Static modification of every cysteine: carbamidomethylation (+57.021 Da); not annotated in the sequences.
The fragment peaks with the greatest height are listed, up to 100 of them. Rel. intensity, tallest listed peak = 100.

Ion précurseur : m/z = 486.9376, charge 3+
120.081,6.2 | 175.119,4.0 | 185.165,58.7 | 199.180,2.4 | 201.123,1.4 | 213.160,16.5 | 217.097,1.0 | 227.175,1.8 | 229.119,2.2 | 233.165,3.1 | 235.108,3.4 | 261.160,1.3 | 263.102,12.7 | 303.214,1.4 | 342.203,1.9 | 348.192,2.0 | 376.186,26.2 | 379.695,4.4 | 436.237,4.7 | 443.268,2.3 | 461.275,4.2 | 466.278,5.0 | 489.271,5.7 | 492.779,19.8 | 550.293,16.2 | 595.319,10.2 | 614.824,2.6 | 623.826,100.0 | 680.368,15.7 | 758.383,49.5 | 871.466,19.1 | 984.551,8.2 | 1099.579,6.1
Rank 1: VIFDLIYEYKR (99%)
Chemical formula: C71H107N15O18
Calculated mass: 1457.7919 Da
Explained intensity: 98%
Backbone bonds with an ion: 10 of 10
Order taken from the database: none
Matched peaks:
y9 2+ 623.826
a2 185.165
y5 758.383
internal IFD 376.186
y7 2+ 492.779
y6 871.466
b2 213.160
y8 2+ 550.293
y10 2+ 680.368
internal FD 263.102
y4 595.319
y7 984.551
imm F 120.081
y8 1099.579
internal IFDL 489.271
y3 466.278
y6 2+ 436.237
y5 2+ 379.695
y1 175.119
internal FD-CO 235.108
internal IF-CO 233.165
y9-H2O 2+ 614.824
internal LI-CO 199.180
internal DL 229.119
internal DLI 342.203
internal LI 227.175
y2 303.214
internal DL-CO 201.123
internal IF 261.160

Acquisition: Sample conditions: run type: standard. The fragmentation method was HCD. The peptides are synthetic standards.